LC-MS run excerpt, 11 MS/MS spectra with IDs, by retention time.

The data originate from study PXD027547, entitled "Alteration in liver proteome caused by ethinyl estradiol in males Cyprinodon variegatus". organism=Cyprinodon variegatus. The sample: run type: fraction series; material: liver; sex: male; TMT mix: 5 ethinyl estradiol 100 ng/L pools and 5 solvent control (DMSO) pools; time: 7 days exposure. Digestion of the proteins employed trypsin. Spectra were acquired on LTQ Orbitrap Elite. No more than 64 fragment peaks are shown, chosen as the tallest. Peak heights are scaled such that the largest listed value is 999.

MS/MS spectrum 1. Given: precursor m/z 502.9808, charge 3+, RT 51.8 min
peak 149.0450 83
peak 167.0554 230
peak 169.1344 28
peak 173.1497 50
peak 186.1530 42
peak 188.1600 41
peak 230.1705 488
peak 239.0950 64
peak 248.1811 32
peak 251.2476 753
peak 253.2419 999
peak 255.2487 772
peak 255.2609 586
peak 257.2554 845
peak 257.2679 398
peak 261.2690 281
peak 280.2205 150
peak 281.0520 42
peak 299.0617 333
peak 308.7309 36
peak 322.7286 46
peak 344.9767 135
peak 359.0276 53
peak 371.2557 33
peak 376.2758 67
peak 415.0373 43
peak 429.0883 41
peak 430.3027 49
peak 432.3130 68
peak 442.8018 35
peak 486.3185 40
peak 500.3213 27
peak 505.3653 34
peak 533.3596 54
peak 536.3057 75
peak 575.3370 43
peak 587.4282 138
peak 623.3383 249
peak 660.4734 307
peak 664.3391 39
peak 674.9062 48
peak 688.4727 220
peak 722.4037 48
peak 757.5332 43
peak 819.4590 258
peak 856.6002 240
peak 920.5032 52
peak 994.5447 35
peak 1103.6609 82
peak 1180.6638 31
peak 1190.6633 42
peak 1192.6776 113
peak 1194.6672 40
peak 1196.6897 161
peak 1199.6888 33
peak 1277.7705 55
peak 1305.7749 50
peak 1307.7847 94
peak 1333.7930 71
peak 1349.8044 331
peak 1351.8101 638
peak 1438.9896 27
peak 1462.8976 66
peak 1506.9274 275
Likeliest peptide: (+229.16)-K(+229.16)TPVSC(+57.02)K(+229.16) (prob. 90%)
Elemental formula: C58[13C]12H122N13[15N]3O17S
Share of listed intensity explained: 18%
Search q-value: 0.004
Measured neutral mass: 1505.921 Da
Assigned peaks: 376.2758 -> y1+, 536.3057 -> y2+, 623.3383 -> y3+, 722.4037 -> y4+, 819.4590 -> y5+, 920.5032 -> y6+, 587.4282 -> b1+, 688.4727 -> b2+, 442.8018 -> b4++, 486.3185 -> b5++, 757.5332 -> a3+, 1506.9274 -> precursor+, 230.1705 -> cleaved tag

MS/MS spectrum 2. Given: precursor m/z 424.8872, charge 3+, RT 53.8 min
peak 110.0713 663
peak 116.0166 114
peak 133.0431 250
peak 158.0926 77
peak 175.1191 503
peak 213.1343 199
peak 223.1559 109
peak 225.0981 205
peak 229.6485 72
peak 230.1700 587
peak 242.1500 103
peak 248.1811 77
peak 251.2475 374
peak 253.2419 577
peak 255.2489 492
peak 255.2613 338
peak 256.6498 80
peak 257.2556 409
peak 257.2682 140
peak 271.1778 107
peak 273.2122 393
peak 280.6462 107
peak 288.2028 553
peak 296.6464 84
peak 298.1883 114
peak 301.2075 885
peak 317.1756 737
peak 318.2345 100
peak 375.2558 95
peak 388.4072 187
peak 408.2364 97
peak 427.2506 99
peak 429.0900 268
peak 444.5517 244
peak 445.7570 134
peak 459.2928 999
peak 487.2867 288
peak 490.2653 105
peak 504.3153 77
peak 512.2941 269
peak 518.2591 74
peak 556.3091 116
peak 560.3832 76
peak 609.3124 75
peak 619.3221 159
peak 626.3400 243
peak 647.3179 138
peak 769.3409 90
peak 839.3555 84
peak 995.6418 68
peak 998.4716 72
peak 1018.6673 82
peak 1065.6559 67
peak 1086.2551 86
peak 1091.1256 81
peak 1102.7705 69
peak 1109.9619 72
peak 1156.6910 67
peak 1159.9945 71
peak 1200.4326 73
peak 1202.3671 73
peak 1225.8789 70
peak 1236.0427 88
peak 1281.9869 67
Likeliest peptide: (+229.16)-AWC(+57.02)NSHLR (prob. 99%)
Elemental formula: C52[13C]4H86N17[15N]O14S
Share of listed intensity explained: 51%
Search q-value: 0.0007
Measured neutral mass: 1271.640 Da
Assigned peaks: 175.1191 -> y1+, 288.2028 -> y2+, 213.1343 -> y3++, 512.2941 -> y4+, 256.6498 -> y4++, 626.3400 -> y5+, 301.2075 -> b1+, 487.2867 -> b2+, 647.3179 -> b3+, 158.0926 -> y1-NH3+, 271.1778 -> y2-NH3+, 408.2364 -> y3-NH3+, 609.3124 -> y5-NH3+, 769.3409 -> y6-NH3+, 273.2122 -> a1+, 459.2928 -> a2+, 619.3221 -> a3+, 225.0981 -> internal SH, 110.0713 -> imm(H), 133.0431 -> imm(C(cam)), 230.1700 -> cleaved tag

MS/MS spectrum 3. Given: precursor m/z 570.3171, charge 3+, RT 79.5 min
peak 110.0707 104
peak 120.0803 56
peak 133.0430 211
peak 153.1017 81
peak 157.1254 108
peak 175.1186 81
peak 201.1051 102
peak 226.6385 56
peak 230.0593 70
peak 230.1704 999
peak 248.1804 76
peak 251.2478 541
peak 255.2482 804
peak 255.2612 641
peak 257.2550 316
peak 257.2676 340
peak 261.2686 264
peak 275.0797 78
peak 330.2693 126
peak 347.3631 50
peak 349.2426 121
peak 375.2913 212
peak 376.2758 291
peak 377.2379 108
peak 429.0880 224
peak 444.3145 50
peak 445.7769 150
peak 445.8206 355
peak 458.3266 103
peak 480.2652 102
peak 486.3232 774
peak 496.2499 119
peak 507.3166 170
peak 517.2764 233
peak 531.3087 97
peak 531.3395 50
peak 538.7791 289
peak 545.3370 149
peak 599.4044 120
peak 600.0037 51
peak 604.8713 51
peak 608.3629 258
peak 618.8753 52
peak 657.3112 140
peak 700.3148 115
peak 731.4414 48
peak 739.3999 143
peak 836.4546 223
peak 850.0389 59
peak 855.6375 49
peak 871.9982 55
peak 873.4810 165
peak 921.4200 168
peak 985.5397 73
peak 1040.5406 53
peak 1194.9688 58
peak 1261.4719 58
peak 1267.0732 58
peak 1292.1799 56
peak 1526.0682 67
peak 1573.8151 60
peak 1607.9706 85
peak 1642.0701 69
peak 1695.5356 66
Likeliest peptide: K(+229.16)QIC(+57.02)NPMTMK(+229.16) (prob. 95%)
Elemental formula: C67[13C]8H131N17[15N]2O19S3
Share of listed intensity explained: 32%
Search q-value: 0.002
Measured neutral mass: 1707.929 Da
Assigned peaks: 376.2758 -> y1+, 507.3166 -> y2+, 608.3629 -> y3+, 739.3999 -> y4+, 836.4546 -> y5+, 486.3232 -> b2+, 599.4044 -> b3+, 873.4810 -> b5+, 330.2693 -> a1+, 458.3266 -> a2+, 133.0430 -> imm(C(cam)), 230.1704 -> cleaved tag

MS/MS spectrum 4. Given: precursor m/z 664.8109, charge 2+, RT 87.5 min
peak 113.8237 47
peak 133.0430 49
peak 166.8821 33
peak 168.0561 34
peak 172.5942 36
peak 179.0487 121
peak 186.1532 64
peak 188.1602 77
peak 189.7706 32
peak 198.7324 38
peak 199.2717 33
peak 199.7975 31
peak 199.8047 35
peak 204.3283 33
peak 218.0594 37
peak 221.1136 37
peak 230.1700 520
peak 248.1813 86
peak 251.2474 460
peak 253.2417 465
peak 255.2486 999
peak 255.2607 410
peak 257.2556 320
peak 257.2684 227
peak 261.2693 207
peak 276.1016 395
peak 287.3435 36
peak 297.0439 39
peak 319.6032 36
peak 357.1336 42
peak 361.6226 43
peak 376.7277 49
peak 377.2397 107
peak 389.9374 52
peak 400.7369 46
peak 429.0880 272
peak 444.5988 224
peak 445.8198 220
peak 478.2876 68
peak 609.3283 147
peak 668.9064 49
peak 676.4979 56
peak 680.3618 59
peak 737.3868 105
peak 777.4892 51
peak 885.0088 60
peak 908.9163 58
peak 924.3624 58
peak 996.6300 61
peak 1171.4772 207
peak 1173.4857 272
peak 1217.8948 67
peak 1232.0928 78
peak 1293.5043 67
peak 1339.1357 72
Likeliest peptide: (+229.16)-FTMAGC(+57.02)RPC(+57.02) (prob. 90%)
Elemental formula: C52[13C]4H90N15[15N]O15S3
Share of listed intensity explained: 21%
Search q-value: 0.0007
Measured neutral mass: 1327.607 Da
Assigned peaks: 179.0487 -> y1+, 276.1016 -> y2+, 377.2397 -> b1+, 478.2876 -> b2+, 609.3283 -> b3+, 680.3618 -> b4+, 737.3868 -> b5+, 133.0430 -> imm(C(cam)), 230.1700 -> cleaved tag

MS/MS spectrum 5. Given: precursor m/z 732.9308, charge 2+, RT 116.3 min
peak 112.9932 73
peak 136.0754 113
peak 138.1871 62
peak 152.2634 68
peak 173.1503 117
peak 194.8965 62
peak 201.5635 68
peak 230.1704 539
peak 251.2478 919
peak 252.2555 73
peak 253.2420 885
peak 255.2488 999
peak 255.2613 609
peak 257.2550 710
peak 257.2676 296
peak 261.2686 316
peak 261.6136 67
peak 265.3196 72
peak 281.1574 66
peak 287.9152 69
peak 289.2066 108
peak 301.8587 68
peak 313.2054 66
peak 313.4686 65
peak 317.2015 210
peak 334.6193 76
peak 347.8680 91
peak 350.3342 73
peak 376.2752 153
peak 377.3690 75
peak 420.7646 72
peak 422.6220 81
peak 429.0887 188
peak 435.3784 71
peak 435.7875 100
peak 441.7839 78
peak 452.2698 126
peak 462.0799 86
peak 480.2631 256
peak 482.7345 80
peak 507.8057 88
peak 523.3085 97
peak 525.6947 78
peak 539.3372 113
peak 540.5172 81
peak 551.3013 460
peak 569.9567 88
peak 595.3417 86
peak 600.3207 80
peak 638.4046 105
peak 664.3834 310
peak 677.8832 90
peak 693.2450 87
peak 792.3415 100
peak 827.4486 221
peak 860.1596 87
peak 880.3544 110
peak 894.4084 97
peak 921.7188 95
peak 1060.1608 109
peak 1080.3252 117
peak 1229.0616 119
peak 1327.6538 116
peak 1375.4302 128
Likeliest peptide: (+229.16)-SYAIYVYK(+229.16) (prob. 99%)
Elemental formula: C66[13C]8H111N11[15N]2O17
Share of listed intensity explained: 25%
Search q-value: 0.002
Measured neutral mass: 1463.847 Da
Assigned peaks: 376.2752 -> y1+, 539.3372 -> y2+, 638.4046 -> y3+, 317.2015 -> b1+, 480.2631 -> b2+, 551.3013 -> b3+, 664.3834 -> b4+, 827.4486 -> b5+, 289.2066 -> a1+, 452.2698 -> a2+, 523.3085 -> a3+, 136.0754 -> imm(Y), 230.1704 -> cleaved tag

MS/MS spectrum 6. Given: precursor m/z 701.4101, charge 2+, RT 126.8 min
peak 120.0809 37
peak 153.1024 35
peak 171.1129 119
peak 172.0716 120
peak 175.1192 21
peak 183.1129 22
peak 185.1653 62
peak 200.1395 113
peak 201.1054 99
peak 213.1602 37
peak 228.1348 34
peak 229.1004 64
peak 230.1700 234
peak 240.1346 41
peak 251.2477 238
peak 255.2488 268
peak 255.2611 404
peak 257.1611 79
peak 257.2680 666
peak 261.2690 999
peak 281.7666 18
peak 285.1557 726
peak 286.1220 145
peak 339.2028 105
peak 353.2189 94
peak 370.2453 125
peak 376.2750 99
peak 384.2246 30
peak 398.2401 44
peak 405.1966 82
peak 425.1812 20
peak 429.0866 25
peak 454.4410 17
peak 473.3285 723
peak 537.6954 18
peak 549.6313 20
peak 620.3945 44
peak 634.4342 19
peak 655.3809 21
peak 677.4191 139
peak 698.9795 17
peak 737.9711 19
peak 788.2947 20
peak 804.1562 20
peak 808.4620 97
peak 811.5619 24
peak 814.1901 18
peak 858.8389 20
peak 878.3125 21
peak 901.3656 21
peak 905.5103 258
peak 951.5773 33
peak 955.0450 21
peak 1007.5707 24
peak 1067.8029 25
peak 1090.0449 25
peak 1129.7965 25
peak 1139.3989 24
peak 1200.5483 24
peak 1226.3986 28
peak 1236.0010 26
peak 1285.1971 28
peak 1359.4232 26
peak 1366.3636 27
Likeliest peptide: IGNIVPMGFPK(+229.16) (prob. 99%)
Elemental formula: C63[13C]4H109N14[15N]O15S
Share of listed intensity explained: 41%
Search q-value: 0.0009
Measured neutral mass: 1400.806 Da
Assigned peaks: 376.2750 -> y1+, 473.3285 -> y2+, 620.3945 -> y3+, 677.4191 -> y4+, 808.4620 -> y5+, 905.5103 -> y6+, 171.1129 -> b2+, 285.1557 -> b3+, 398.2401 -> b4+, 153.1024 -> b2-H2O+, 257.1611 -> a3+, 370.2453 -> a4+, 286.1220 -> internal PMG, 384.2246 -> internal GNIV, 120.0809 -> imm(F), 230.1700 -> cleaved tag

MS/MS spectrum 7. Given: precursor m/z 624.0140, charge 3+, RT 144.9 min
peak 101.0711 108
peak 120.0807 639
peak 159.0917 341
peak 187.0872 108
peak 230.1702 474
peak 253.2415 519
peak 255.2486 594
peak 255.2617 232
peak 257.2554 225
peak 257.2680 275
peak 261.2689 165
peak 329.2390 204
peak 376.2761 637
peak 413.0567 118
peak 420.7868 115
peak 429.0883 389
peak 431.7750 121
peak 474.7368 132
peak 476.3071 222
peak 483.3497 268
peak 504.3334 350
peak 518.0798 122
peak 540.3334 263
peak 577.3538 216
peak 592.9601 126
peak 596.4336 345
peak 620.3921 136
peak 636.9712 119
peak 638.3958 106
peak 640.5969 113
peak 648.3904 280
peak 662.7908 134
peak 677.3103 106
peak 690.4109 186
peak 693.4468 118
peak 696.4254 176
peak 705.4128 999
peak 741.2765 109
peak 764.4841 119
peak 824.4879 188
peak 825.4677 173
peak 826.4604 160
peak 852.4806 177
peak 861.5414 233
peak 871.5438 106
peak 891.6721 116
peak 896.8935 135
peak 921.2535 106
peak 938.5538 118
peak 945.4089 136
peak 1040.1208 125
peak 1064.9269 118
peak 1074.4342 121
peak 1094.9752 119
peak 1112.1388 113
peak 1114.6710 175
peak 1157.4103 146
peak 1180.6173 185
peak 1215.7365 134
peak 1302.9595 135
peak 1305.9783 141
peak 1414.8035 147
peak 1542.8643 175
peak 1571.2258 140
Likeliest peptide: (+229.16)-VFTAGFQEAWQK(+229.16) (prob. 99%)
Elemental formula: C83[13C]8H134N18[15N]2O22
Share of listed intensity explained: 39%
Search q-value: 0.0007
Measured neutral mass: 1869.020 Da
Assigned peaks: 376.2761 -> y1+, 504.3334 -> y2+, 690.4109 -> y3+, 329.2390 -> b1+, 476.3071 -> b2+, 577.3538 -> b3+, 648.3904 -> b4+, 705.4128 -> b5+, 852.4806 -> b6+, 1180.6173 -> b9+, 620.3921 -> a4+, 824.4879 -> a6+, 101.0711 -> imm(Q), 120.0807 -> imm(F), 159.0917 -> imm(W), 230.1702 -> cleaved tag

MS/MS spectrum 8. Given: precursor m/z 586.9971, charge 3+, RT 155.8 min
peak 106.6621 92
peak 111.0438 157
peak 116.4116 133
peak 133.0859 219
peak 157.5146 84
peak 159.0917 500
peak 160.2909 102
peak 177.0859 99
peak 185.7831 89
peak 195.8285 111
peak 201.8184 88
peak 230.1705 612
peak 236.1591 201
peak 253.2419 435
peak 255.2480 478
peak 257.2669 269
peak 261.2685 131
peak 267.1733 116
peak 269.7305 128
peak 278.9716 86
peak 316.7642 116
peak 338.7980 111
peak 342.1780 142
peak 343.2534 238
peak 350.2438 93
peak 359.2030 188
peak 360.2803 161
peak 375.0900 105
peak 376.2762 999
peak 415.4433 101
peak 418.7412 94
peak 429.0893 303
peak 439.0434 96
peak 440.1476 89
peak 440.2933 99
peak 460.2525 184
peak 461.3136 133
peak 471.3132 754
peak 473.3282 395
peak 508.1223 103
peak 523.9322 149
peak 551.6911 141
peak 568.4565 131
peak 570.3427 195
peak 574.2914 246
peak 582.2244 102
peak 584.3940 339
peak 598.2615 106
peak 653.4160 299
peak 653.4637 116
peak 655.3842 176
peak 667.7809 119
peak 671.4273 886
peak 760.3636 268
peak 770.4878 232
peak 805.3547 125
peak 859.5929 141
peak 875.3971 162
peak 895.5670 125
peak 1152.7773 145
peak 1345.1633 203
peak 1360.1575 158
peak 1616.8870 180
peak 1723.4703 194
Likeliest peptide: (+229.16)-LQLSVLDWNTPSR isolated at M+1 (prob. 99%)
Elemental formula: C76[13C]4H129N20[15N]O23
Share of listed intensity explained: 37%
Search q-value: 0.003
Measured neutral mass: 1757.969 Da (M+1 peak)
Assigned peaks: 359.2030 -> y3+, 460.2525 -> y4+, 574.2914 -> y5+, 760.3636 -> y6+, 875.3971 -> y7+, 343.2534 -> b1+, 471.3132 -> b2+, 584.3940 -> b3+, 671.4273 -> b4+, 770.4878 -> b5+, 342.1780 -> y3-NH3+, 653.4160 -> b4-H2O+, 159.0917 -> imm(W), 230.1705 -> cleaved tag

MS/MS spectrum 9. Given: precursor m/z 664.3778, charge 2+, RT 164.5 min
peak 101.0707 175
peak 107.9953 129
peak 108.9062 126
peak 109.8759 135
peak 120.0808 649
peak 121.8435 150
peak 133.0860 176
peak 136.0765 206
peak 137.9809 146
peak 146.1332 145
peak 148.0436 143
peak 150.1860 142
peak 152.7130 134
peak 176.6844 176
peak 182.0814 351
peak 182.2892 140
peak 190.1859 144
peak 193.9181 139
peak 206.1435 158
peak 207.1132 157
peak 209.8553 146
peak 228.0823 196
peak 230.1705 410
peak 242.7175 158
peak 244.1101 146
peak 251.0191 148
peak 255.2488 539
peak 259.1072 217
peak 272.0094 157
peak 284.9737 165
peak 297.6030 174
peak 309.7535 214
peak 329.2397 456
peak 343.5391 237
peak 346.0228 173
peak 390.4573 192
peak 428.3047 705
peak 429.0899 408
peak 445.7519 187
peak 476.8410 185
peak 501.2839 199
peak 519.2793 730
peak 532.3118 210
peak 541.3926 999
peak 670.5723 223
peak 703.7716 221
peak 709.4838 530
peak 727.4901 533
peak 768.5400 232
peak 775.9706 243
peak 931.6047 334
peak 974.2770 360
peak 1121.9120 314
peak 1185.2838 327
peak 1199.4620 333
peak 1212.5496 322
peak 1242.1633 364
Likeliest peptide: (+229.16)-VVLVSFQSGY (prob. 98%)
Elemental formula: C60[13C]4H99N12[15N]O17
Share of listed intensity explained: 33%
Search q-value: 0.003
Measured neutral mass: 1326.741 Da
Assigned peaks: 182.0814 -> y1+, 329.2397 -> b1+, 428.3047 -> b2+, 541.3926 -> b3+, 727.4901 -> b5+, 709.4838 -> b5-H2O+, 101.0707 -> imm(Q), 120.0808 -> imm(F), 136.0765 -> imm(Y), 230.1705 -> cleaved tag

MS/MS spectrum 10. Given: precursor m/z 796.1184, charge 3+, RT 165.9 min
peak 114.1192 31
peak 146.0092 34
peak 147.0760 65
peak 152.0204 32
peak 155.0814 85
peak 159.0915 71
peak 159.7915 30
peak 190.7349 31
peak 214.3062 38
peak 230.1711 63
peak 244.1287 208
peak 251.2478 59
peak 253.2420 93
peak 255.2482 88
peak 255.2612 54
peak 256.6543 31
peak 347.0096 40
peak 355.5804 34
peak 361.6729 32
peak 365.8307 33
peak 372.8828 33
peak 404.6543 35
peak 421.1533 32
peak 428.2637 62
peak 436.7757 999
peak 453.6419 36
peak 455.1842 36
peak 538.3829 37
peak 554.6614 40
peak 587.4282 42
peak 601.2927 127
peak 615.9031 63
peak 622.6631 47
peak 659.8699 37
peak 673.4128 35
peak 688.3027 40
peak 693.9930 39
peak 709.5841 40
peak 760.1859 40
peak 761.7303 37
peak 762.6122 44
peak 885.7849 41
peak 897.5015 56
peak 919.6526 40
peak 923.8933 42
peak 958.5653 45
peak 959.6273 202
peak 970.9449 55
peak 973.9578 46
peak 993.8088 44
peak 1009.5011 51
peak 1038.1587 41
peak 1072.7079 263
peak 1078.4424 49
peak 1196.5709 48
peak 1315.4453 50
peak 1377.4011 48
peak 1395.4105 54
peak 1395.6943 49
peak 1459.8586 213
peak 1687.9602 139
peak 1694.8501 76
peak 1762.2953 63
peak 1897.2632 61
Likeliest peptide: (+229.16)-K(+229.16)AITSLWSNIDVGEIGPQ (prob. 90%)
Elemental formula: C102[13C]8H178N24[15N]2O32
Share of listed intensity explained: 27%
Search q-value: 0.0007
Measured neutral mass: 2385.333 Da
Assigned peaks: 147.0760 -> y1+, 244.1287 -> y2+, 587.4282 -> b1+, 959.6273 -> b5+, 1072.7079 -> b6+, 673.4128 -> b8++, 1459.8586 -> b9+, 1687.9602 -> b11+, 159.0915 -> imm(W), 230.1711 -> cleaved tag

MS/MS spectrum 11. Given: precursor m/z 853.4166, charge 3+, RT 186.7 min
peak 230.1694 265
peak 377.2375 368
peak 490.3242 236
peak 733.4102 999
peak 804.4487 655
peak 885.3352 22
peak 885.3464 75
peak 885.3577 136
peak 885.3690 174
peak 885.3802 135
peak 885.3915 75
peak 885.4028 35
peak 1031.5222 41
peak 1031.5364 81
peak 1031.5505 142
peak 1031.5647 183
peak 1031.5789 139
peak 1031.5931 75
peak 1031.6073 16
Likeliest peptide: (+229.16)-FLQN(+0.98)AIGGVPSPFDC(+57.02)YLC(+57.02)NR (prob. 85%) or (+229.16)-FLQ(+0.98)NAIGGVPSPFDC(+57.02)YLC(+57.02)NR (prob. 5%)
The doubt is over which residue is modified.
Elemental formula: C111[13C]4H173N28[15N]O33S2
Share of listed intensity explained: 74%
Measured neutral mass: 2557.228 Da
Assigned peaks (first sequence): 885.3690 -> y6+, 377.2375 -> b1+, 490.3242 -> b2+, 733.4102 -> b4+, 804.4487 -> b5+, 1031.5789 -> b8+, 230.1694 -> cleaved tag